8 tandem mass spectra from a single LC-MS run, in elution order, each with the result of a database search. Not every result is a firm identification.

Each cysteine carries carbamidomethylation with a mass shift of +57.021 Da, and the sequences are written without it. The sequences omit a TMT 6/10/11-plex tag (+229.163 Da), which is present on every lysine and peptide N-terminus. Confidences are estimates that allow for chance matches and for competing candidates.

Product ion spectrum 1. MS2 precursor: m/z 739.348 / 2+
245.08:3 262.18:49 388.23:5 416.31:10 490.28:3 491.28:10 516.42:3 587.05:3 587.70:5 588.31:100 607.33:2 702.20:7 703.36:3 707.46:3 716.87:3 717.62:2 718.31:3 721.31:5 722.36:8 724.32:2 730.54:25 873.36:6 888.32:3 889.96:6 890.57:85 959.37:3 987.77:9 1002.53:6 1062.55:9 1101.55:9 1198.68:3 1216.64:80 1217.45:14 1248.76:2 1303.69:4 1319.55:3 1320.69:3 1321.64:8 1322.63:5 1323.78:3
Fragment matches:
y2	262.18
y7	890.57
y9	1062.55
b2	416.31
b4	588.31
b7	1002.53
b8	1101.55
b9	1216.64
b10	1303.69
y7-NH3	873.36
b9-H2O	1198.68
a2	388.23
precursor-H2O++	730.54
b9 isotope	1217.45
Plausible peptides: {"GEGN[+0.9840]NWNVDSR": 0.99}
Cleavages seen: 6 of 10
Protein match: Protein transport protein SEC13 (PAPYR_3823, A0ABQ8ULM1)

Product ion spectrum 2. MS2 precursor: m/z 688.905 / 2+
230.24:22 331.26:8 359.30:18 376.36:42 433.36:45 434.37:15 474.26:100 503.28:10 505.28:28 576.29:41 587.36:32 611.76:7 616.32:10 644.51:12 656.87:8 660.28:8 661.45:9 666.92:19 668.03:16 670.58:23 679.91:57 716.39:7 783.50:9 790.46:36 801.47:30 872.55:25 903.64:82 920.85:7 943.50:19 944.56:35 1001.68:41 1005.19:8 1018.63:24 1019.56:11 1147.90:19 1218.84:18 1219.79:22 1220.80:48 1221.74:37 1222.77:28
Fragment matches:
y1	376.36
y2	505.28
y3	576.29
y5	790.46
y6	903.64
y7	1018.63
b2	474.26
b3	587.36
b5	801.47
b6	872.55
b7	1001.68
b5-H2O	783.50
a1	331.26
a4	660.28
b1 or y1-NH3	359.30
precursor-H2O++	679.91
y7 isotope	1019.56
Plausible peptides: {"Q[+0.9840]DLTLAEK": 0.99}
Cleavages seen: 6 of 7

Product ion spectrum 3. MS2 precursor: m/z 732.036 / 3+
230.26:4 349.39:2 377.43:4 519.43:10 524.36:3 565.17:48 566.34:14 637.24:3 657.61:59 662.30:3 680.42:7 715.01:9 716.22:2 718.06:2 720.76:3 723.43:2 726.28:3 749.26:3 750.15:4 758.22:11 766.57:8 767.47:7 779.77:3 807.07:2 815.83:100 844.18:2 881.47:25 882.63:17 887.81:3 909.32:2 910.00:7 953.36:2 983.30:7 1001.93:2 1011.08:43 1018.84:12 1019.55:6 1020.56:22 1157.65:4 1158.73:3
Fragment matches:
y5	565.17
y6	680.42
y7++	519.43
y9++	657.61
y10++	715.01
y11++	779.77
b1	377.43
b2	524.36
b4	766.57
b5	881.47
b7	1157.65
b8++	758.22
b9++	815.83
b10++	844.18
b11++	887.81
b12++	953.36
y6-H2O	662.30
y7-H2O	1019.55
y7-NH3	1020.56
a1	349.39
precursor-H2O+++	726.28
y5 isotope	566.34
b5 isotope	882.63
b7 isotope	1158.73
Plausible peptides: {"FFLEDFEKN[+0.9840]GSMDR": 0.98}
Cleavages seen: 11 of 13
Protein match: Vacuolar proton pump subunit B (PAPYR_10012, A0ABQ8U8N5)

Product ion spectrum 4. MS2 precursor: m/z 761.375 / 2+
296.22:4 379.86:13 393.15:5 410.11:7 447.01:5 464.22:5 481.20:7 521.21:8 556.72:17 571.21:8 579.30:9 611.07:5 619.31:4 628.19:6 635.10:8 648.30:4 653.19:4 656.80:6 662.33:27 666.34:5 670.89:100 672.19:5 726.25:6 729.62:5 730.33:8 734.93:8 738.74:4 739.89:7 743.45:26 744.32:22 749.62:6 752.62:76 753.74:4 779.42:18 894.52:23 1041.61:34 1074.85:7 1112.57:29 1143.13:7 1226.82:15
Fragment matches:
y2	296.22
y3	410.11
y4	481.20
y5	628.19
y6	743.45
b3	579.30
b4	666.34
b5	779.42
b6	894.52
b7	1041.61
b8	1112.57
y3-NH3	393.15
y4-NH3	464.22
y6-NH3	726.25
b4-H2O	648.30
precursor-H2O++	752.62
Plausible peptides: {"TFTSLDFANNY": 0.99}
Cleavages seen: 7 of 10
Protein match: Cullin 1 (PAPYR_2292, A0ABQ8UQZ9)

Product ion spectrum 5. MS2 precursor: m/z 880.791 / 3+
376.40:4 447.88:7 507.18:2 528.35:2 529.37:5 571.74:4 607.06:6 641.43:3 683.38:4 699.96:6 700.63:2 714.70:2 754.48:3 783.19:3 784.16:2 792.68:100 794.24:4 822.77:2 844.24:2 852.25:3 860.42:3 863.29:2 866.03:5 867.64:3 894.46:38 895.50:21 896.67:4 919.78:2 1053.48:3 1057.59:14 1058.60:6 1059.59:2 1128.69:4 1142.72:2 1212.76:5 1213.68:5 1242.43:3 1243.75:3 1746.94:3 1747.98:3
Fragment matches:
y1	376.40
y3	683.38
y5	894.46
y5++	447.88
y6	1057.59
y6++	529.37
y7	1128.69
b3	528.35
b4	641.43
b5	754.48
b9	1212.76
b9++	607.06
b10++	699.96
b12++	792.68
b13	1746.94
y5 isotope	895.50
y6 isotope	1058.60
b13 isotope	1747.98
Plausible peptides: {"NALLLEEEAWNAYPNFCK": 0.99}
Cleavages seen: 10 of 17
Protein match: Dynein heavy chain, cytoplasmic (PAPYR_1884, A0ABQ8UVI2)

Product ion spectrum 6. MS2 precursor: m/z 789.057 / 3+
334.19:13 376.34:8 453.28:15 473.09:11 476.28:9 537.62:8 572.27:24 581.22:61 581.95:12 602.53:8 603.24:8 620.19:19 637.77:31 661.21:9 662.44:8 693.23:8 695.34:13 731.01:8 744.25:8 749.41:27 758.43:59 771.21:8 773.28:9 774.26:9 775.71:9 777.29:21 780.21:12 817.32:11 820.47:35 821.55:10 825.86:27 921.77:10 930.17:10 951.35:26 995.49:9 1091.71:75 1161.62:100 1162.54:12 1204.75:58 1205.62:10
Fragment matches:
y3	473.09
y4	620.19
y5	749.41
y6	820.47
y7	951.35
y7++	476.28
y9	1161.62
y9++	581.22
y10++	637.77
y11++	695.34
y12++	731.01
b4	572.27
b6	758.43
b9	1091.71
b10	1204.75
b13++	773.28
b9-H2O++	537.62
y6 isotope	821.55
y9 isotope	1162.54
b10 isotope	1205.62
Plausible peptides: {"SVGVGEFADLPLMAEFCHR[+0.9840]": 0.80}

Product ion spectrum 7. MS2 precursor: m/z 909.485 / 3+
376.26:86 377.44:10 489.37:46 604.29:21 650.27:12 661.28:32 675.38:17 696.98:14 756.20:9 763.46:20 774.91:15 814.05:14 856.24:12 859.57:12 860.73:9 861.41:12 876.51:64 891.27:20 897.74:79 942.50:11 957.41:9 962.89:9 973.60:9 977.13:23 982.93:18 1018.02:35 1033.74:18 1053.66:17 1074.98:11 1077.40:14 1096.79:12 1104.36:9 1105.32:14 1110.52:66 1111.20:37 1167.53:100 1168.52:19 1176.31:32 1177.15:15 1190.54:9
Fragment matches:
y1	376.26
y2	489.37
y4	661.28
y15++	982.93
b4	650.27
b5	763.46
b6	876.51
b7	973.60
b15++	977.13
b16++	1033.74
b19++	1176.31
b17-H2O++	1074.98
b18-H2O++	1110.52
y1 isotope	377.44
Plausible peptides: {"GDTFILPYN[+0.9840]VDGDEWITAIK": 0.65}

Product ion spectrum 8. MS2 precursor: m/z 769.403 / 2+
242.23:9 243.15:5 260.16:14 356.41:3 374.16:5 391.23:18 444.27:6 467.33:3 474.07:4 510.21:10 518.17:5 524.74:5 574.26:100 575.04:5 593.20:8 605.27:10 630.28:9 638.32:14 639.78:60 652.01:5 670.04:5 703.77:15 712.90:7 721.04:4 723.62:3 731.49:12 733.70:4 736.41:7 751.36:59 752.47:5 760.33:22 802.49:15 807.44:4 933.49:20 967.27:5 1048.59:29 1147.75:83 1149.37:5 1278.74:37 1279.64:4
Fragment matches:
y2	260.16
y3	391.23
y5	605.27
y6	736.41
y7	807.44
b2	444.27
b3	630.28
b4	731.49
b5	802.49
b6	933.49
b7	1048.59
b8	1147.75
b9	1278.74
y2-H2O	242.23
y3-NH3	374.16
precursor-H2O++	760.33
b9 isotope	1279.64
Plausible peptides: {"ITWTAMDVMQL": 0.99}
Cleavages seen: 8 of 10
Protein match: Methyltransferase type 11 domain-containing protein (PAPYR_6439, A0ABQ8UF84)

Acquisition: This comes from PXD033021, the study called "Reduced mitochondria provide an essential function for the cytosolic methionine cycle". The sample was obtained from Paratrimastix pyriformis. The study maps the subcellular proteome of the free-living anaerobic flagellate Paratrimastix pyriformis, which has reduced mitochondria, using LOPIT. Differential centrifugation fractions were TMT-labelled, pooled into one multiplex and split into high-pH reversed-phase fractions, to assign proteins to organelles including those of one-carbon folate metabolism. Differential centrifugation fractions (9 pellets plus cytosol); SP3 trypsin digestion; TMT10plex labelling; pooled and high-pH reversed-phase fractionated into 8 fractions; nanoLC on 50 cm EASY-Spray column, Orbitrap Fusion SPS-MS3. The sample: material: cells; tmt channels: differential centrifugation subcellular fractions (LOPIT). enzyme=trypsin. Fragment spectra were generated by CID and measured on Orbitrap Fusion. Low-resolution MS/MS; allow 0.5 m/z on fragment masses.